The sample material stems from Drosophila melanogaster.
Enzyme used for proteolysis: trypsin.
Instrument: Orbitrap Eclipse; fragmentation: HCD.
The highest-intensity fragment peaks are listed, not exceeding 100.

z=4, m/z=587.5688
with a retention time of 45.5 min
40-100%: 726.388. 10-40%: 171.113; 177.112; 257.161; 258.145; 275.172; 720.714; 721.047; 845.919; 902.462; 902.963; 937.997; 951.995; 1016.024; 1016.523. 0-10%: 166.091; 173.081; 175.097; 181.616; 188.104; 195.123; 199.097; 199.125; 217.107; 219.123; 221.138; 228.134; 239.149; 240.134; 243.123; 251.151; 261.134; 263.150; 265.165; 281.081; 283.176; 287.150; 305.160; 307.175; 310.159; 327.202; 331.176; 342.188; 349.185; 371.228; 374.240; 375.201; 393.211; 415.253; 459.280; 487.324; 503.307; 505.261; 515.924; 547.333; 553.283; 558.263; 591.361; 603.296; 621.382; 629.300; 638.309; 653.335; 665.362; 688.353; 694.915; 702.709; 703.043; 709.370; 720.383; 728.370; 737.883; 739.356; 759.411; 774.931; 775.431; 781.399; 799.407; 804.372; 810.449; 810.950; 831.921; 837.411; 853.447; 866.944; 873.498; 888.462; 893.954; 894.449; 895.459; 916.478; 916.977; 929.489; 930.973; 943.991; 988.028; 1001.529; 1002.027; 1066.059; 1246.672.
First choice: AVANRTDAC(+57.02)FIRVIGSELVQK
P(correct): 99%
Chemical formula: C101H171N31O31S | Calculated monoisotopic mass: 2346.2478 Da | Precursor error: -0.7 ppm | Explained intensity: 35% | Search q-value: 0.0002 | Precursor neutral mass: 2346.246 Da
Identified fragments:
| m/z | ion |
|---|---|
| 171.11 | b2 |
| 257.16 | y2-H2O |
| 258.15 | y2-NH3 |
| 275.17 | y2 |
| 307.18 | b6^2 |
| 342.19 | ANR internal |
| 374.24 | y3 |
| 487.32 | y4 |
| 621.38 | y11^2 |
| 688.35 | b12^2 |
| 694.92 | y12^2 |
| 702.71 | y18^3 |
| 703.04 | y18^3 isotope |
| 726.39 | y19^3 |
| 728.37 | b7 |
| 737.88 | b13^2 |
| 759.41 | y20^3 |
| 774.93 | y13^2 |
| 775.43 | y13^2 isotope |
| 781.40 | b8-H2O |
| 799.41 | b8 |
| 810.45 | y14^2 |
| 810.95 | y14^2 isotope |
| 873.50 | y8 |
| 930.97 | b17^2 |
| 988.03 | y17-NH3^2 |